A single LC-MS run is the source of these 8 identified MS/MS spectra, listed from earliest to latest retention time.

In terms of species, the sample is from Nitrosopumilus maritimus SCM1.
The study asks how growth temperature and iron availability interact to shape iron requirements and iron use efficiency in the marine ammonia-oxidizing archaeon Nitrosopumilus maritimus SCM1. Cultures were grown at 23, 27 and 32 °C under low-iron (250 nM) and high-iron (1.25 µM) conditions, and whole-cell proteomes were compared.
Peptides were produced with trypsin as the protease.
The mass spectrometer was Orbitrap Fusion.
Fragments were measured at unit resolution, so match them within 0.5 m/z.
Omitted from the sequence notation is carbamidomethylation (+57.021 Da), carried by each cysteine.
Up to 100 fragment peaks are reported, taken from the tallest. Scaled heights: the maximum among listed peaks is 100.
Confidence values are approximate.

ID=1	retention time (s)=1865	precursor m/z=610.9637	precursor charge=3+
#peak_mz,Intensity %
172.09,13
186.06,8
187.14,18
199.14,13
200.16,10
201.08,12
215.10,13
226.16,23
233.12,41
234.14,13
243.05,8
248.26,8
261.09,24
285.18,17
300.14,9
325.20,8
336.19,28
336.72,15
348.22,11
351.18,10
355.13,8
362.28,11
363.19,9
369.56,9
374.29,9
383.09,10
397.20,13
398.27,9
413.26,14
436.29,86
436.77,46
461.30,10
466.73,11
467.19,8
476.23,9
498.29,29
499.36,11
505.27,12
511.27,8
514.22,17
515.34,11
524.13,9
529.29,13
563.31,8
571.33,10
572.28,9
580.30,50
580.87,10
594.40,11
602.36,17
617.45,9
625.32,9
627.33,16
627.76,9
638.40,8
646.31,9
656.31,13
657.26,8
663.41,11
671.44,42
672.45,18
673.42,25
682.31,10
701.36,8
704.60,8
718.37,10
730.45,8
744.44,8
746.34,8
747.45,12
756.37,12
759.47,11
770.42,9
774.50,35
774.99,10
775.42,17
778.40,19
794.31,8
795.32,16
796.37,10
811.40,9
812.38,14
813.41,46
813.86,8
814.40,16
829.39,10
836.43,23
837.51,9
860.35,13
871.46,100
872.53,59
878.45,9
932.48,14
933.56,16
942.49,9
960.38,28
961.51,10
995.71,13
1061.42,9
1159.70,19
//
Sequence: MSGHTIEGFPYITYSK
Estimated probability: 99%
Also possible: none found
Share of listed intensity explained: 33% | Source protein: Uncharacterized protein (Nmar_0830, A9A5L5)
Explained peaks:
| m/z | ion |
|---|---|
| 871.46 | y7 |
| 436.29 | y7++ |
| 872.53 | y7 iso1 |
| 813.41 | b8 |
| 774.50 | y6 |
| 498.29 | y4 |
| 960.38 | b9 |
| 778.40 | y13++ |
| 514.22 | b5 |
| 627.33 | b6 |
| 413.26 | b4 |
| 234.14 | y2 |
| 397.20 | y3 |
| 529.29 | b10++ or y9-H2O++ |
| 756.37 | b7 |
| 201.08 | b2-H2O |
| 499.36 | y4 iso1 |
| 961.51 | b9 iso1 |
| 942.49 | b9-H2O |

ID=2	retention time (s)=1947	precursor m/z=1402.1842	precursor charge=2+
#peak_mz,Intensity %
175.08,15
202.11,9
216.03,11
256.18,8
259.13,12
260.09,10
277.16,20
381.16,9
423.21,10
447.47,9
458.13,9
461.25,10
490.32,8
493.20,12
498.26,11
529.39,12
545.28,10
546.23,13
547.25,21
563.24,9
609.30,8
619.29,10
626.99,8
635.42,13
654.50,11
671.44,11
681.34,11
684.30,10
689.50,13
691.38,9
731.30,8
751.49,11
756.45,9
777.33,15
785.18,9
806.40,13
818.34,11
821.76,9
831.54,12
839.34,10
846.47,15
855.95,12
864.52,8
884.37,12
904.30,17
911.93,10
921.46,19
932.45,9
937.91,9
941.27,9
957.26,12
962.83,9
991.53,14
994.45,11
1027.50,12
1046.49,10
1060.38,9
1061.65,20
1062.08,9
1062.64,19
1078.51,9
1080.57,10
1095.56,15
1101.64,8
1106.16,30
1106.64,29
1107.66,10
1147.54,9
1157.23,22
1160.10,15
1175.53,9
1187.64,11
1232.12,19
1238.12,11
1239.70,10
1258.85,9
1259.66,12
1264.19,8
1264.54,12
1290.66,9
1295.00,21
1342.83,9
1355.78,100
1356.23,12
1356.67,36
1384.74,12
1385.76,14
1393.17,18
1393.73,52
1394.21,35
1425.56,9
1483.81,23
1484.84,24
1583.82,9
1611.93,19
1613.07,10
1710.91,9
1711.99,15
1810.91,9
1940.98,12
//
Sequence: NTIYGDSINDVQKPYTSQGIESAFR
Estimated probability: 99%
Also possible: none found
Share of listed intensity explained: 25% | Source protein: H(+)-transporting two-sector ATPase (Nmar_1700, A9A2R9)
Explained peaks:
| m/z | ion |
|---|---|
| 1355.78 | y12 |
| 1484.84 | y13 iso1 |
| 1483.81 | y13 |
| 1611.93 | y14 |
| 1393.17 | parent-H2O++ |
| 846.47 | b8-H2O |
| 1095.56 | y10 |
| 175.08 | y1 |
| 855.95 | y15++ |
| 751.49 | b7 |
| 216.03 | b2 |
| 994.45 | y9 |
| 1238.12 | y22++ |
| 1613.07 | y14 iso1 |
| 1710.91 | y15 |
| 1175.53 | b11-NH3 |
| 1078.51 | y10-NH3 |
| 1258.85 | y11 |
| 609.30 | y5 |
| 864.52 | b8 |

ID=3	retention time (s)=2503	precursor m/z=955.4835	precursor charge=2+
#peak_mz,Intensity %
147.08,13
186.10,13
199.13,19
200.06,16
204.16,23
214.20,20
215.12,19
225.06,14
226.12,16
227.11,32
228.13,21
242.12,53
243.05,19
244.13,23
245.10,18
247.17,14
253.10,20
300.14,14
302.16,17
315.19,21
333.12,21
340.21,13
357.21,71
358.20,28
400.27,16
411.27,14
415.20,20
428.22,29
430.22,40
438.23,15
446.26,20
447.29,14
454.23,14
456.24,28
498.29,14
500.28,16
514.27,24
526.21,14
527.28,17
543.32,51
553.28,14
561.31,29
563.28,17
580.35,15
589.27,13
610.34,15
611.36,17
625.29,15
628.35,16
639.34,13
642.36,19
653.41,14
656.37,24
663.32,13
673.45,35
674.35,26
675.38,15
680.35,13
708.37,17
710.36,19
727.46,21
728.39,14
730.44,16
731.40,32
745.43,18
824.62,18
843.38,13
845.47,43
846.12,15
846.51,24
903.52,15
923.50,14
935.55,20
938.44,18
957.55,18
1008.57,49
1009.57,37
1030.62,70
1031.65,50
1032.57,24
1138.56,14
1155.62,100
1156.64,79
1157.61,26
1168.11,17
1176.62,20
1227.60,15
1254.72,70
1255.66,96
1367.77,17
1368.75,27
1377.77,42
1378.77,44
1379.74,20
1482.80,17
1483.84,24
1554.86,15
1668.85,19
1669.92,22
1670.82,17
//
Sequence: LQDADIVFYNGLDLEGK
Estimated probability: 99%
Also possible: none found
Share of listed intensity explained: 42% | Source protein: Periplasmic solute binding protein (Nmar_0328, A9A440)
Explained peaks:
| m/z | ion |
|---|---|
| 1155.62 | y10 |
| 1156.64 | y10 iso1 |
| 357.21 | b3 |
| 1254.72 | y11 |
| 242.12 | b2 |
| 543.32 | b5 |
| 1008.57 | y9 |
| 845.47 | y8 |
| 1009.57 | y9 iso1 |
| 731.40 | y7 |
| 561.31 | y5 |
| 428.22 | b4 |
| 674.35 | y6 |
| 656.37 | b6 |
| 204.16 | y2 |
| 1669.92 | y15 iso1 |
| 315.19 | y3-H2O |
| 727.46 | a7 |
| 333.12 | y3 |
| 214.20 | a2 |
| 446.26 | y4 |
| 1668.85 | y15 |
| 1367.77 | y12 |
| 1482.80 | y13 |
| 400.27 | a4 |
| 628.35 | a6 |
| 675.38 | y6 iso1 |
| 225.06 | b2-NH3 |
| 411.27 | b4-NH3 |
| 526.21 | b5-NH3 |
| 1138.56 | y10-NH3 |
| 639.34 | b6-NH3 |
| 147.08 | y1 |
| 340.21 | b3-NH3 |
| 186.10 | y2-H2O |

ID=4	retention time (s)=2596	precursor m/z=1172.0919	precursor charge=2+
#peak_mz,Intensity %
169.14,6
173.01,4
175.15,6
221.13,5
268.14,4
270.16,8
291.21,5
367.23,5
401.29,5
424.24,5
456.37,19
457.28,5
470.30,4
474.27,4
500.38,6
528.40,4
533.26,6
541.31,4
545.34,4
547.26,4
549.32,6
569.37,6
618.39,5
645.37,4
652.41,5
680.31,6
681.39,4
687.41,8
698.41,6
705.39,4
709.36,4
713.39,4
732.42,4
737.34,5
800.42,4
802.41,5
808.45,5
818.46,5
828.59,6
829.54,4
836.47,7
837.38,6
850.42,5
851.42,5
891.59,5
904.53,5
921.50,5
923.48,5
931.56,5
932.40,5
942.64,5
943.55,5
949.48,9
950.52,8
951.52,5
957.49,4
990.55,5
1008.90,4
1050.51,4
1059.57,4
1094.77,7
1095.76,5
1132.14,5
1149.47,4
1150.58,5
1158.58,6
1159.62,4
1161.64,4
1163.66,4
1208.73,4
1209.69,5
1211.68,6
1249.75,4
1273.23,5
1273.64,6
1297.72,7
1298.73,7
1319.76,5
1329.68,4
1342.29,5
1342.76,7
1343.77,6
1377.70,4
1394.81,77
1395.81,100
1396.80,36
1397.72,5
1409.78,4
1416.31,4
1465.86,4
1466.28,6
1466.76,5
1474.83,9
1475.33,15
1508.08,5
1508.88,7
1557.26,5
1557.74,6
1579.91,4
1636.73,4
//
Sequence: GLVMFCGALPPEEGGPLGSEVVK
Estimated probability: 90%
Also possible: none found
Share of listed intensity explained: 25% | Source protein: Peptide chain release factor subunit 1 (prf1, A9A1E3)
Explained peaks:
| m/z | ion |
|---|---|
| 1394.81 | y14 |
| 456.37 | y4-H2O |
| 949.48 | b9 |
| 270.16 | b3 |
| 836.47 | b8 |
| 1297.72 | y13 |
| 680.31 | a6 |
| 828.59 | y8 |
| 931.56 | b9-H2O |
| 942.64 | y10 |
| 618.39 | y6 |
| 921.50 | a9 |
| 401.29 | b4 |
| 808.45 | a8 |
| 737.34 | a7 |
| 1377.70 | y14-NH3 |
| 474.27 | y4 |

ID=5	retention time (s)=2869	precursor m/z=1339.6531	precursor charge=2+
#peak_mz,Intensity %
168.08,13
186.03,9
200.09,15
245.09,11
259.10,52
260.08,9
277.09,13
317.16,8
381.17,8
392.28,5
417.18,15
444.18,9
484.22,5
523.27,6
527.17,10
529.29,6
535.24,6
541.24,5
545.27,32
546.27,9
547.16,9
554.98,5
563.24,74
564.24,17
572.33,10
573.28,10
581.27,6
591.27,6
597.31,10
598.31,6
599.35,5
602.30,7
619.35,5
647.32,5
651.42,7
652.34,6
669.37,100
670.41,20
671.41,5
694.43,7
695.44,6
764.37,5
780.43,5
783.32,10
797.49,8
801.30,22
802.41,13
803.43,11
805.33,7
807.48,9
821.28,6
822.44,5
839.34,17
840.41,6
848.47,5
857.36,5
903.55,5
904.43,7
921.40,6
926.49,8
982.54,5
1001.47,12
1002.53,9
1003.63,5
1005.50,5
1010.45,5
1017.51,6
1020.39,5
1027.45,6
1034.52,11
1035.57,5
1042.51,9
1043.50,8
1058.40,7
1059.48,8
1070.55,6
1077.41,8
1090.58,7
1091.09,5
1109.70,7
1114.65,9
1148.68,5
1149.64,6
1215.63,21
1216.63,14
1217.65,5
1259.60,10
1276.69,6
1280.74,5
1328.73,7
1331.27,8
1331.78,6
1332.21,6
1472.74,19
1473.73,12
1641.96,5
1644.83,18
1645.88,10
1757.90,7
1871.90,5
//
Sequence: GMQVDYLNIGDPVQFGFQPPDNVK
Estimated probability: 99%
Also possible: none found
Share of listed intensity explained: 32% | Source protein: Aminotransferase (Nmar_0177, A9A1V2)
Explained peaks:
| m/z | ion |
|---|---|
| 669.37 | y6 |
| 670.41 | y6 iso1 |
| 1472.74 | y13 |
| 1644.83 | y15 |
| 1473.73 | y13 iso1 |
| 1001.47 | y9 |
| 1034.52 | b9 |
| 572.33 | y5 |
| 1259.60 | y11-NH3 |
| 1645.88 | y15 iso1 |
| 1002.53 | y9 iso1 |
| 807.48 | b7 |
| 926.49 | y8-H2O |
| 797.49 | y7 |
| 317.16 | b3 |
| 651.42 | y6-H2O |
| 694.43 | b6 |
| 904.43 | b8-NH3 |
| 1757.90 | y16 |
| 1276.69 | y11 |
| 1017.51 | b9-NH3 |
| 921.40 | b8 |
| 1035.57 | b9 iso1 |
| 1148.68 | y10 |
| 780.43 | y7-NH3 |
| 1871.90 | y17 |
| 903.55 | b8-H2O |

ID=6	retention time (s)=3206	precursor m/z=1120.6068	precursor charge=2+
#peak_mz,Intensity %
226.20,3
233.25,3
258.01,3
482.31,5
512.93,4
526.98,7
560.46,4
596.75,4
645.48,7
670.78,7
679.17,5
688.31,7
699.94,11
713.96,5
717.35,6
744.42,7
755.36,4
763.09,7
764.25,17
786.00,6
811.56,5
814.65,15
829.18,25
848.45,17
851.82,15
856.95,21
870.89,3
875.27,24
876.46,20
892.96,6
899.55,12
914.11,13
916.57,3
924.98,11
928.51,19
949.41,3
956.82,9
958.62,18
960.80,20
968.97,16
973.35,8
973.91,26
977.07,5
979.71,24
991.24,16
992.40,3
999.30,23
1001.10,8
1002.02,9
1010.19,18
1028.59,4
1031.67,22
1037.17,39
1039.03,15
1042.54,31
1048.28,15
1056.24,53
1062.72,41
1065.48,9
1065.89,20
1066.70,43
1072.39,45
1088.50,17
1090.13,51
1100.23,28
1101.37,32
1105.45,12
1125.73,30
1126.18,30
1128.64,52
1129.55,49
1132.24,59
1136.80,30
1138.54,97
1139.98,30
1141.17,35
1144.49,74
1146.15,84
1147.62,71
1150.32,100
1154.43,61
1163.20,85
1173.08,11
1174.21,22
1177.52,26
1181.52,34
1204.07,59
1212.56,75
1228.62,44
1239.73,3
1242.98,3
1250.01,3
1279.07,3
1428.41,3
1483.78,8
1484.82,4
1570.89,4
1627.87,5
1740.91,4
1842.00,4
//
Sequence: GDIITLGSPQLGLEEISELAGK
Estimated probability: 90%
Also possible: none found
Share of listed intensity explained: 4% | Source protein: Phosphomevalonate dehydratase large subunit (Nmar_0053, A9A544)
Explained peaks:
| m/z | ion |
|---|---|
| 958.62 | y9-NH3 |
| 1088.50 | y10 |
| 814.65 | y16++ |
| 1483.78 | y14 |
| 786.00 | y15++ |
| 717.35 | y7 |
| 482.31 | b5-H2O |
| 1627.87 | y16 |
| 1570.89 | y15 |
| 1484.82 | y14 iso1 |
| 1842.00 | y18 |
| 1740.91 | y17 |
| 870.89 | y17++ |

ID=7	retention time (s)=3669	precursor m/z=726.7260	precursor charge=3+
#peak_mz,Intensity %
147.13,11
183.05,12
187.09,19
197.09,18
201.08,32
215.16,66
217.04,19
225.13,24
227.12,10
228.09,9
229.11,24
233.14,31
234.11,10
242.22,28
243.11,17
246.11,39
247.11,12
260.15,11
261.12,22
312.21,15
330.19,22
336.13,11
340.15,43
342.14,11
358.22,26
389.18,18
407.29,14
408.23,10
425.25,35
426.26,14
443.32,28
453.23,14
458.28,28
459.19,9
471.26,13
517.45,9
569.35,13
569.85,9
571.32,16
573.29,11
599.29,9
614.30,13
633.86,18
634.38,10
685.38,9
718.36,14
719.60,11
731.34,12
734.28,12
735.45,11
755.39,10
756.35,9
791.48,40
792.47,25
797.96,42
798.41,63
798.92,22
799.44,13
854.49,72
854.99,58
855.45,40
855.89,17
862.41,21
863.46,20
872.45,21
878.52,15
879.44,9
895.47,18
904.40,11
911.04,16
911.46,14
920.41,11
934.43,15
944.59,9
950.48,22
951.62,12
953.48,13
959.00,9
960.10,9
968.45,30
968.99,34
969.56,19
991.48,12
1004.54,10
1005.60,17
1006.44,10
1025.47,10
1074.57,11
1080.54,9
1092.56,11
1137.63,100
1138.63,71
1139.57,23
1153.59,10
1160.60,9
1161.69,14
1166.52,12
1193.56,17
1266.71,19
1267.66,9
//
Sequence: ELDIISELKPEEFLDFIK
Estimated probability: 99%
Also possible: none found
Share of listed intensity explained: 30% | Source protein: Geranylgeranyl reductase (Nmar_0631, A9A398)
Explained peaks:
| m/z | ion |
|---|---|
| 1137.63 | y9 |
| 854.49 | y14++ |
| 215.16 | a2 |
| 798.41 | y13++ |
| 340.15 | b3-H2O |
| 968.99 | y16++ |
| 242.22 | y2-H2O |
| 358.22 | b3 |
| 225.13 | b2-H2O |
| 330.19 | a3 |
| 895.47 | b8-H2O |
| 911.04 | y15++ |
| 407.29 | y3 |
| 453.23 | b4-H2O |
| 911.46 | y7 |
| 569.35 | y9++ |
| 471.26 | b4 |
| 147.13 | y1 |
| 260.15 | y2 |
| 634.38 | b11++ |

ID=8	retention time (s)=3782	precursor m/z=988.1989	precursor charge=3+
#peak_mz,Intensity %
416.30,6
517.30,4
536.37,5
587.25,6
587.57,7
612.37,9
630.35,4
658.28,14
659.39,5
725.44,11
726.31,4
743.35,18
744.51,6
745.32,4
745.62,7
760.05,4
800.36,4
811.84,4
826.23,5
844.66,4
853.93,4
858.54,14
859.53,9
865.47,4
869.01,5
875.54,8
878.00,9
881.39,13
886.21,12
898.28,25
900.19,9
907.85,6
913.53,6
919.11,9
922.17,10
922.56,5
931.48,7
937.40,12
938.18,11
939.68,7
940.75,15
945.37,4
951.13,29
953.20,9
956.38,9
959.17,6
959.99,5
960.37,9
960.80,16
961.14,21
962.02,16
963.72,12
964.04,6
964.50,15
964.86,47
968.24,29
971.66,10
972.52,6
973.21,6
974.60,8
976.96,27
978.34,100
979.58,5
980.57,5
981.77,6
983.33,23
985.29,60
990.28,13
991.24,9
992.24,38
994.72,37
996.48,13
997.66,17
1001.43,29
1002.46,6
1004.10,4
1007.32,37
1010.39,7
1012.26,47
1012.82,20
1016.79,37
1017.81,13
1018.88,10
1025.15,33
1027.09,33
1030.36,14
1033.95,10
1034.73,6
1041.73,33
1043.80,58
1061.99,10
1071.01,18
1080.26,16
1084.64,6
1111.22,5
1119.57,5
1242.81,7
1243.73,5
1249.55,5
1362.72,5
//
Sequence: ISGGDVTIPGNFSSQFISALLISAPLTEK
Estimated probability: 90%
Also possible: none found
Share of listed intensity explained: 13% | Source protein: 3-phosphoshikimate 1-carboxyvinyltransferase (aroA, A9A231)
Explained peaks:
| m/z | ion |
|---|---|
| 976.96 | y18++ |
| 743.35 | b8 |
| 658.28 | y6 |
| 858.54 | y8 |
| 996.48 | b20++ |
| 725.44 | b8-H2O |
| 971.66 | y9 |
| 1033.95 | y19++ |
| 1061.99 | y20++ |
| 612.37 | b7-H2O |
| 1242.81 | y12 |
| 1084.64 | y10 |
| 744.51 | b8 iso1 |
| 587.25 | y5 |
| 972.52 | y9 iso1 |
| 1243.73 | y12 iso1 |
| 659.39 | y6 iso1 |
| 630.35 | b7 |
| 726.31 | b8-H2O iso1 |